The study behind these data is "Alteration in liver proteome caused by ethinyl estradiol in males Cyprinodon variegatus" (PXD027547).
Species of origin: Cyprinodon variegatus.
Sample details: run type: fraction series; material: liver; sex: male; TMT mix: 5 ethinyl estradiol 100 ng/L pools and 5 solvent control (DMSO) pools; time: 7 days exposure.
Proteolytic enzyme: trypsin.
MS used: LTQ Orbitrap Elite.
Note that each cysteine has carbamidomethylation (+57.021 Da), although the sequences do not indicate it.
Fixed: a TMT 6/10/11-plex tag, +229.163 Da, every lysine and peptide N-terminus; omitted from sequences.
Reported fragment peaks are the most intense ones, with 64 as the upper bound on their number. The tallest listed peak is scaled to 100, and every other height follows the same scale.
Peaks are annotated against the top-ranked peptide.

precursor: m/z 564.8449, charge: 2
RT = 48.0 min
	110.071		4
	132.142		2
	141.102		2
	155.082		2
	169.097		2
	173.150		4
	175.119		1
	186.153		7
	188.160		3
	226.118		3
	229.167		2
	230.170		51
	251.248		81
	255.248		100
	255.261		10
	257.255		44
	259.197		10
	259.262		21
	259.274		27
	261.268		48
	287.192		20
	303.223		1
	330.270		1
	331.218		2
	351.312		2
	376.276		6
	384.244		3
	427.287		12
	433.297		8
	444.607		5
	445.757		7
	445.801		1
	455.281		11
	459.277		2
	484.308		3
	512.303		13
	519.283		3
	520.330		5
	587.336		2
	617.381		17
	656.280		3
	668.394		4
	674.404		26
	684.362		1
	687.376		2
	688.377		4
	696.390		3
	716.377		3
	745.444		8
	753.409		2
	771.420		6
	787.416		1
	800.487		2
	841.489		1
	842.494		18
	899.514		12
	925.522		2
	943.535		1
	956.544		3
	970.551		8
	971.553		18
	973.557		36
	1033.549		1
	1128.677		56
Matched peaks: {"226.12": "internal PAG", "230.17": "tag ion", "259.20": "a1", "287.19": "b1", "376.28": "y1", "384.24": "b2", "427.29": "a3", "433.30": "y2", "455.28": "b3", "484.31": "a4", "512.30": "b4", "520.33": "y3", "617.38": "y4", "668.39": "a6", "674.40": "y5", "696.39": "b6", "745.44": "y6", "753.41": "b7", "842.49": "y7", "1128.68": "p"}
Putative peptide: GPAGPSGK - secure, 99%
Modifications: only the fixed ones
Chemical formula: C44[13C]8H87N11[15N]2O14
Theoretical neutral mass: 1127.6705 Da
Mass error: +4.2 ppm
Share of listed intensity explained: 36%
Stretches of unproven order: none